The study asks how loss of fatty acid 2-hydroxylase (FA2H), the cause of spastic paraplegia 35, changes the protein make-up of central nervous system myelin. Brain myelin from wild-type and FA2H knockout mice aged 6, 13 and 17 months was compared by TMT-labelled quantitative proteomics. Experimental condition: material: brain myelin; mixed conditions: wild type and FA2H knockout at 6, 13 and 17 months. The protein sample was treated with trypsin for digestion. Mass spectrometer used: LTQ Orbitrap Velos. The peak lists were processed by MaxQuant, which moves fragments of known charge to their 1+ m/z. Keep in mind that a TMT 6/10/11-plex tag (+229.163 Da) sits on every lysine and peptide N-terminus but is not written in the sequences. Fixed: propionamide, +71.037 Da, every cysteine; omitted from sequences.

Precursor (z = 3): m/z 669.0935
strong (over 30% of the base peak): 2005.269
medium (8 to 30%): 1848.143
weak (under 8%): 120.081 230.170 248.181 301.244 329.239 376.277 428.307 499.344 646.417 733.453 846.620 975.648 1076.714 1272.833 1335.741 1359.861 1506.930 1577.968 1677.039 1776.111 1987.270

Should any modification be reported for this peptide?
Modifications to report: none.

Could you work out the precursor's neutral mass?
From (m/z − 1.00728) × 3 we get 2004.259 Da.

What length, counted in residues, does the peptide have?
12 amino acid residues.

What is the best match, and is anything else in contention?
VVAFSPVTELKK [0.99]

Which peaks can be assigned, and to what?
376.277 (y1), 846.620 (y3), 1076.714 (y5), 1272.833 (y7), 1359.861 (y8), 1506.930 (y9), 1577.968 (y10), 1677.039 (y11), 329.239 (b1), 428.307 (b2), 499.344 (b3), 646.417 (b4), 733.453 (b5), 301.244 (a1), 2005.269 (parent), 120.081 (F immonium), 230.170 (cleaved tag)

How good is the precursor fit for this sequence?
Calculated m/z 669.0937 implies an error of -0.3 ppm.

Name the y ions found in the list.
y1, y3, y5, y7, y8, y9, y10 and y11.

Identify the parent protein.
ATP-dependent 6-phosphofructokinase, liver type (Pfkl, P12382), residues 716 to 727.

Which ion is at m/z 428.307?
What appears at m/z 428.307 is b2, namely the first 2 residues (VV), charge 1+.